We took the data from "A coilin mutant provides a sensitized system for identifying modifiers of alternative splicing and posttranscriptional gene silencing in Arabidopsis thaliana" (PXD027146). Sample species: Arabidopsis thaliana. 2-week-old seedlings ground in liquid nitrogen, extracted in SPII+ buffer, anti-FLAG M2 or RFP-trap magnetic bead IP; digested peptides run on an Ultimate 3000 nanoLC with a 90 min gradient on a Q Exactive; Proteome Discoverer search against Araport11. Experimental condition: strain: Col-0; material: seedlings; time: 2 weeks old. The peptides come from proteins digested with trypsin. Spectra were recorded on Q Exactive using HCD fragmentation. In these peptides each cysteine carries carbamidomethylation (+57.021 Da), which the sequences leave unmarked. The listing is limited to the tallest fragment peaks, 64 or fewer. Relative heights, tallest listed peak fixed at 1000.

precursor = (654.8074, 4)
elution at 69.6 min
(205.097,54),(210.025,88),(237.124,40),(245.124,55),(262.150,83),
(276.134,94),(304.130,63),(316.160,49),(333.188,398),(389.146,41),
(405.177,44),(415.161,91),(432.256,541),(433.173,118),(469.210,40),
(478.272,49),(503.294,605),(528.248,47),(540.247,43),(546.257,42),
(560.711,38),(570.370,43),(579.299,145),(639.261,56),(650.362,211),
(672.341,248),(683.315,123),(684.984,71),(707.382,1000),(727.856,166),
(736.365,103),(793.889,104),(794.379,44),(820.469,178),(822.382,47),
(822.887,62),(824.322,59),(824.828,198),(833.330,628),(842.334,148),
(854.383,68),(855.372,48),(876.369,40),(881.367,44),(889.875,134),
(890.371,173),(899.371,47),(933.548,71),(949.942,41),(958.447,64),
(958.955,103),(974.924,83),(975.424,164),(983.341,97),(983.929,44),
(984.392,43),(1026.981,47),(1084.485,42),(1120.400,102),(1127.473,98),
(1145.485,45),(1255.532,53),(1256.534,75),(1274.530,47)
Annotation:
m/z 205.10: internal GF
m/z 245.12: y2-NH3
m/z 262.15: y2
m/z 276.13: internal GFA
m/z 316.16: y3-NH3
m/z 333.19: y3
m/z 432.26: y4
m/z 433.17: b4-H2O
m/z 503.29: y5
m/z 546.26: b5-H2O
m/z 579.30: y11²⁺
m/z 650.36: y6
m/z 672.34: y12²⁺
m/z 683.32: b6-H2O
m/z 684.98: y19³⁺
m/z 707.38: y7
m/z 727.86: y13-NH3²⁺
m/z 736.37: y13²⁺
m/z 793.89: y14²⁺
m/z 820.47: y8
m/z 833.33: b15-H2O²⁺
m/z 842.33: b15²⁺
m/z 854.38: b8-H2O
m/z 889.88: b16-H2O²⁺
m/z 890.37: b16-NH3²⁺
m/z 933.55: y9
m/z 949.94: y18-NH3²⁺
m/z 958.45: y18²⁺
m/z 958.96: y18²⁺ iso1
m/z 974.92: b18-H2O²⁺
m/z 975.42: b18-NH3²⁺
m/z 983.93: b18²⁺
m/z 1026.98: y19²⁺
m/z 1127.47: b11-H2O
m/z 1145.49: b11
m/z 1255.53: b12-H2O
m/z 1256.53: b12-H2O iso1
Call: EGYTIHGNTGDQWSDLLGFAVASR plus a sodium ion in place of a proton (+21.982 Da), site not determined, 90%
Observed mass: 2615.200 Da